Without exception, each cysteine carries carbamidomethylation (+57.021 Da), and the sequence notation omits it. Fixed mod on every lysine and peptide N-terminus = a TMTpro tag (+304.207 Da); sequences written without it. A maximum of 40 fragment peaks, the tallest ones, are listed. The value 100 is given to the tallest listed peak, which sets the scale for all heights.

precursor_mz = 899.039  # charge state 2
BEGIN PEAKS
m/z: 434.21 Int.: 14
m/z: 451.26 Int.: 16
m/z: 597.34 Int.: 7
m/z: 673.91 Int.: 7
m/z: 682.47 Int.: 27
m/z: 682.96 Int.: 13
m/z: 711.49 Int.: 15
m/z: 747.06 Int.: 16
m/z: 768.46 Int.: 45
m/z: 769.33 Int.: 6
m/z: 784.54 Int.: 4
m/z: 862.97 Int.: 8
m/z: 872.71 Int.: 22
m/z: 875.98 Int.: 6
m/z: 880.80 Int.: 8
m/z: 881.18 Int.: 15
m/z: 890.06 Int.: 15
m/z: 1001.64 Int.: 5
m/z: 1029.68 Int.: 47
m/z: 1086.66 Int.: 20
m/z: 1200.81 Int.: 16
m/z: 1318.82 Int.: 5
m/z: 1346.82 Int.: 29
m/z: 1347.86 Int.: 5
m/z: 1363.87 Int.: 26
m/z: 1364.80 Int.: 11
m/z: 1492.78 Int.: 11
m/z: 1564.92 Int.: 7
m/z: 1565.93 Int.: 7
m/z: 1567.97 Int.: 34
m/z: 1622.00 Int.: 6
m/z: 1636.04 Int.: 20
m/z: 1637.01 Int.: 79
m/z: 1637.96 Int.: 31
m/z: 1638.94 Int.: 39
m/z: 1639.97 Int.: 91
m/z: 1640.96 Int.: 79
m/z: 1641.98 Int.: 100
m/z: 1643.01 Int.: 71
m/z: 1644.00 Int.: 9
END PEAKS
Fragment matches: 451.26: y1+ +K, 711.49: y3+ +PY, 768.46: y4+ +G, 1200.81: y5+ +K, 1363.87: y6+ +Y, 682.47: y6++, 434.21: b1+ +E, 597.34: b2+ +Y, 1029.68: b3+ +K, 1086.66: b4+ +G, 1346.82: b6+ +PY, 1001.64: a3+, 1318.82: a6+, 890.06: precursor-H2O++, 769.33: y4+ iso1, 1347.86: b6+ iso1, 1364.80: y6+ iso1
Proposed peptide: EYKGPYK
Estimated confidence: 0.99
Mods: only the fixed ones; Formula: C66[13C]21H136N12[15N]6O21; Theoretical neutral mass: 1796.0654 Da; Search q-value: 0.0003; Order not fixed by the main ion series: P5-Y6

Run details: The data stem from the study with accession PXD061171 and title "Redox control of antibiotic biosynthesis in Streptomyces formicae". The sample was obtained from Streptomyces formicae. Experimental condition: material: whole-cell biomass; medium: SFM agar; time: 5 days growth. Peptides were produced with trypsin as the protease. The measurements used Orbitrap Eclipse as the mass spectrometer and CID for fragmentation. Fragment m/z values are accurate only to about 0.5.